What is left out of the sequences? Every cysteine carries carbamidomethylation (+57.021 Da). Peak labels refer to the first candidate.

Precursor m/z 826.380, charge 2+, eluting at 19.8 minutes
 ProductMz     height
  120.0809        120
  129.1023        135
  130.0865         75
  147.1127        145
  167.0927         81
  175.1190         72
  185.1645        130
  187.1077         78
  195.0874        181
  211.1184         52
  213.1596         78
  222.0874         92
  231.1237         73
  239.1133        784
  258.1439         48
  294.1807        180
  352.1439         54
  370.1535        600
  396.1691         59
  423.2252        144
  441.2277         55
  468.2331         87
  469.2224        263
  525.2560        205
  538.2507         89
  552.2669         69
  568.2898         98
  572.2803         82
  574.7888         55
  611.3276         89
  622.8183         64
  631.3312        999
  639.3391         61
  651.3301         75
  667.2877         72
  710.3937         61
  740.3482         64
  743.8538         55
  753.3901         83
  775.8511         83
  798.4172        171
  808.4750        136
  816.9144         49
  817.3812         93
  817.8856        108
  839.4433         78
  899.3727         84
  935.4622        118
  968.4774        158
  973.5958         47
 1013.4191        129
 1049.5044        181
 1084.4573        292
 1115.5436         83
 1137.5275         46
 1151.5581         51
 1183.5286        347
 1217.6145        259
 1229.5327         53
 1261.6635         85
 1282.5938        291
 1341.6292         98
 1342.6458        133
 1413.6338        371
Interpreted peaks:
y1+	147.1127
y3+	423.2252
y4+	538.2507
y5+	667.2877
y7+	899.3727
y8+	1013.4191
y9+	1084.4573
y10+	1183.5286
y11+	1282.5938
y12+	1413.6338
y13++	775.8511
b2+	239.1133
b3+	370.1535
b4+	469.2224
b5+	568.2898
b11+	1229.5327
y1-H2O+	129.1023
y1-NH3+	130.0865
y2-H2O+	258.1439
b3-H2O+	352.1439
a2+	211.1184
a4+	441.2277
immonium F	120.0809
Rank 1: THMVVANTMEDFQ[Deamidated]K (near certain)
Modifications: deamidation on Q13 | Chemical formula: C70H110N18O24S2 | Theoretical neutral mass: 1650.7382 Da | Share of listed intensity explained: 47% | Backbone bonds with an ion: 11 of 13 | Protein: Bifunctional glutamate/proline--tRNA ligase (EPRS1, P07814) | Organism: Homo sapiens | Precursor neutral mass: 1650.745 Da | Order taken from the database: T8-M9, F12-Q13

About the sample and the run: Sample species: Homo sapiens. Conditions of this sample: run type: fraction series; strain: HEK293; material: cells; fraction: 09. The sample was digested using trypsin. Fragmentation was carried out by HCD.